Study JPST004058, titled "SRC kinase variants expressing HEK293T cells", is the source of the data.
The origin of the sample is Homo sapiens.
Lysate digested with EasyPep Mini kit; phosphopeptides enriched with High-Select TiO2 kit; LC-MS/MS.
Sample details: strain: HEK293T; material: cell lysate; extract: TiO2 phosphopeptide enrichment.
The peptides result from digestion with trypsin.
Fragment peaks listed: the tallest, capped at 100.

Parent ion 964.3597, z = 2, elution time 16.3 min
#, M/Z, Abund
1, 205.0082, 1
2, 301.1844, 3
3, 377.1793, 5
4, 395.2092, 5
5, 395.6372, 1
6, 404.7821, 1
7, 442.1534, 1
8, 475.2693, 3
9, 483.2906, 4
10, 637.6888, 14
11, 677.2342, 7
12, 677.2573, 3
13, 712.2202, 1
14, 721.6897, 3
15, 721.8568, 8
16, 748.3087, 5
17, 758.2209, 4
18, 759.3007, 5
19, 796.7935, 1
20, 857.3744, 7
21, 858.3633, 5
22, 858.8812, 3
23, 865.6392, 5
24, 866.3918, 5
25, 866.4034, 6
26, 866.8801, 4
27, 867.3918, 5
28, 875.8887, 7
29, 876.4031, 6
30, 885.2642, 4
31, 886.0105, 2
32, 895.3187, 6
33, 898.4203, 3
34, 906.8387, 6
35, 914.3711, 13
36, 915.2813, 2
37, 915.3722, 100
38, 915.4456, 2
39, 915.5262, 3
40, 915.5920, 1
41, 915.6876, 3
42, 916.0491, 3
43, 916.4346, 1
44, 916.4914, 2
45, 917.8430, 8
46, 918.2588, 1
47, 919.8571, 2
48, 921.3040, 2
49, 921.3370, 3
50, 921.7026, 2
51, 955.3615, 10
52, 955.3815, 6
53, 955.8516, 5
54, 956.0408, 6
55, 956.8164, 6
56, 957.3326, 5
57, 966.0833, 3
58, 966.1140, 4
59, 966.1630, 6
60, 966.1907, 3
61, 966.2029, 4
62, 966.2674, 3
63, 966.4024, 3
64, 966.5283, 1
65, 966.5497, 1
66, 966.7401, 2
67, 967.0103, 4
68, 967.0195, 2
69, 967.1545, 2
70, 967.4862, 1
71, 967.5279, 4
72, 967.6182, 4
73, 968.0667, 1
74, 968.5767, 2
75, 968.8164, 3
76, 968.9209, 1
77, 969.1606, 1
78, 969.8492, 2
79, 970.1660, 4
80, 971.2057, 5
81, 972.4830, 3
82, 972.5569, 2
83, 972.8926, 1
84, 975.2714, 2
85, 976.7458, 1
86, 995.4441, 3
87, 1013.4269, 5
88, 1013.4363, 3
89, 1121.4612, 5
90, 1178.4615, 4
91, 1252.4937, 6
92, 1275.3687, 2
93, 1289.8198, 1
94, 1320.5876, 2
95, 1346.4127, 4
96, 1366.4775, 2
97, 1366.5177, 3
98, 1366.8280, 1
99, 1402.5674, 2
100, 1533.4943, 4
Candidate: RTHS(ph)DAS(ph)DDEAFTTSK, 0.85
Mods: phosphorylation on S4 and phosphorylation on S7
Chemical formula: C71H112N22O37P2
Monoisotopic mass: 1926.7034 Da
Mass error: +0.8 ppm
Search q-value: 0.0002
Protein: Rho GTPase-activating protein 5 (ARHGAP5, Q13017)
Residues whose order the peaks leave open: R1-H3, A6-S7, D9-E10, A11-K16
Marked peaks: 395.2092 = b3 | 637.6888 = b10^2 | 677.2342 = b5 | 898.4203 = y8 | 915.2813 = b7 | 915.3722 = parent-H3PO4^2 | 955.3615 = parent-H2O^2 | 955.8516 = parent-NH3^2 | 995.4441 = y9-H2O | 1013.4363 = y9 | 1366.5177 = y12 | 1533.4943 = y13